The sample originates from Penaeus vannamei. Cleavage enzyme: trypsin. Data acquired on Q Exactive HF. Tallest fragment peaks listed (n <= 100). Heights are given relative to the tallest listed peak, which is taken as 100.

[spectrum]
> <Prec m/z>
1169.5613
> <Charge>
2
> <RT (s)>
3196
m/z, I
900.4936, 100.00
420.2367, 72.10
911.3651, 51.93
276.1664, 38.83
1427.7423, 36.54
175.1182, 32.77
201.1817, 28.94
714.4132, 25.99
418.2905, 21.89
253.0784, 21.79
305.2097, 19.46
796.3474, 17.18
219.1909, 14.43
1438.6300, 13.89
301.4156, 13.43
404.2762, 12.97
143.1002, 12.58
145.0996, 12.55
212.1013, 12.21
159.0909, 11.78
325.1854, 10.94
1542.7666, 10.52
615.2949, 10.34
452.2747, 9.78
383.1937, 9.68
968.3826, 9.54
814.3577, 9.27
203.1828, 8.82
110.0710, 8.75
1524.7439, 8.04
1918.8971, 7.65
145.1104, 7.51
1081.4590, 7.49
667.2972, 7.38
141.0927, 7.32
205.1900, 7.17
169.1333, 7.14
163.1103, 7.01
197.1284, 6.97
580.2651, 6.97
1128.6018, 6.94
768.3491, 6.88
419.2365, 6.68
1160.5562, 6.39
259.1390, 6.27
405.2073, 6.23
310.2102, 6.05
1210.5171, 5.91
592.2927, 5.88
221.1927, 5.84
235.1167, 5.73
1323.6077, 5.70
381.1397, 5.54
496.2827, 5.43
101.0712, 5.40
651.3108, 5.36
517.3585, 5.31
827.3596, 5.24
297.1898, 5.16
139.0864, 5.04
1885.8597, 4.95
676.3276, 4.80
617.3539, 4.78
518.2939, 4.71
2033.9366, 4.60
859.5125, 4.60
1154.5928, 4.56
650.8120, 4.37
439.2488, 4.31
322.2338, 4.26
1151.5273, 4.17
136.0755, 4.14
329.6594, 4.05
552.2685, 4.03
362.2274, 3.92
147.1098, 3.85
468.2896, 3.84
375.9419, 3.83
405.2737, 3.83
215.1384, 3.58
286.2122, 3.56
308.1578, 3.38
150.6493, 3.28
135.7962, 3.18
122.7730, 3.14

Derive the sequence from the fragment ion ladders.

Neutral mass 2337.108 Da (precursor m/z 1169.5613, 2+).

The y series is read from the C-terminus and starts from water plus a proton (19.018):
y1 175.1182: +156.1004 = R
y2 276.1664: +101.0482 = T
y3 405.2073: +129.0409 = E
y4 518.2939: +113.0866 = L/I
y5 617.3539: +99.0600 = V
y6 714.4132: +97.0593 = P
y7 900.4936: +186.0804 = W
y9 1128.6018: +228.1082 = possibly D + L/I, or E + V, or M + P (order not shown)
y ion 1427.7423: +299.1405 = a gap, left open
y ion 1542.7666: +115.0243 = a mass that would fit D
The whole peptide (MH+) lies 795.35 above the last y ion, matching a gap, left open

b-ion ladder, read starting at the N-terminus, from a single proton (1.007):
b1 420.2367: +419.2294 = D with the terminal +304.21
b2 580.2651: +160.0284 = C(+57.02)
b3 667.2972: +87.0321 = S
b4 796.3474: +129.0502 = E
b5 911.3651: +115.0177 = a mass that would fit D
b6 968.3826: +57.0175 = G
b7 1081.4590: +113.0764 = L/I
b8 1210.5171: +129.0581 = E
b9 1323.6077: +113.0906 = L/I
b10 1438.6300: +115.0223 = D

Putting the steps together: [iTRAQ8plex]-DC[Carbamidomethyl]SE[115.0177]GLELDWPVLETR. This is not a full sequence. I and L are not distinguished.

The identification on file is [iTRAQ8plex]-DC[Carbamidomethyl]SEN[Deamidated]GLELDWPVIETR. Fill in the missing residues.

- N[Deamidated]: calculated 115.027, observed 115.0177
The peptide's calculated mass is 2337.110 Da.

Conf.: almost certain, 99%
Matched peaks: 159.09 is immonium W, 169.13 is PV-CO internal, 175.12 is y1, 197.13 is PV internal, 259.14 is y2-NH3, 276.17 is y2, 305.21 is whole tag, 310.21 is PVI internal, 405.21 is y3, 420.24 is b1, 518.29 is y4, 552.27 is a2, 580.27 is b2, 617.35 is y5, 667.30 is b3, 714.41 is y6, 768.35 is a4, 796.35 is b4, 900.49 is y7, 911.37 is b5, 968.38 is b6, 1081.46 is b7, 1128.60 is y9, 1160.56 is prec-H2O++, 1210.52 is b8, 1323.61 is b9, 1427.74 is y12, 1438.63 is b10, 1524.74 is y13-H2O, 1542.77 is y13, 1918.90 is y16